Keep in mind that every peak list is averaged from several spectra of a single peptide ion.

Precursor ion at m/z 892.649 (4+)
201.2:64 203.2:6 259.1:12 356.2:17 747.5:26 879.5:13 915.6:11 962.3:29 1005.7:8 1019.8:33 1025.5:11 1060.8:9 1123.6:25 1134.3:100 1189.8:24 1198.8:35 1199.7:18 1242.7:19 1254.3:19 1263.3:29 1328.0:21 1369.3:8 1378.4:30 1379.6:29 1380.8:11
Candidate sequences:
  TVLSGPEETEEEGGDDDESIVHHTASVGDEEGLK: 0.90
PTMs: none; Chemical formula: C146H227N39O65; Stretches of unproven order: T1-V2, L3-E8, G13-D15, D16-H22, H23-V27, G28-K34
Peak labels: 747.5: y7, 1242.7: y12, 1019.8: y19^2, 1134.3: y22^2, 1198.8: y23^2, 1263.3: y24^2, 1328.0: y25^2, 1378.4: y26^2, 1123.6: y32^3, 201.2: b2, 915.6: y9-18, 1189.8: y23-18^2, 1254.3: y24-18^2, 1369.3: y26-18^2, 1025.5: b10-18, 962.3: y18^2 or y27^3

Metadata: The sample derives from Zea mays. Fragmentation mode: HCD. Low-resolution MS/MS; allow 0.5 m/z on fragment masses.